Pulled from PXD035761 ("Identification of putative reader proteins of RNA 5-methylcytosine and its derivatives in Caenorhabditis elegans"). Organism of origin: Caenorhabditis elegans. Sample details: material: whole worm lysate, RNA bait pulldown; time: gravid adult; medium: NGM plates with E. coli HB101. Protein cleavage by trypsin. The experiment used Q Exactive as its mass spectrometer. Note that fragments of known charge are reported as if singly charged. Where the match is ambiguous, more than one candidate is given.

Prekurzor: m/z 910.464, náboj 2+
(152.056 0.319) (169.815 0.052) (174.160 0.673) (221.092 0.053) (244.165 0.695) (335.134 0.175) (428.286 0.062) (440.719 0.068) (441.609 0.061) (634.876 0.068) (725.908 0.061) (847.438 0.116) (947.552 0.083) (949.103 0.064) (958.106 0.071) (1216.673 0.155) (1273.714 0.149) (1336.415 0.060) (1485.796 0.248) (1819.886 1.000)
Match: YGNPDGPTATTFGIALPK
P(correct): 90%
Modifications: none
Molecular formula: C83H126N20O26
Intensity explained: 35%
Observed mass: 1818.913 Da
Assignments:
244.165: y_2 +PK
428.286: y_4 +AL
947.552: y_9
1273.714: y_13
1485.796: y_15 +PD
221.092: b_2 +YG
335.134: b_3 +N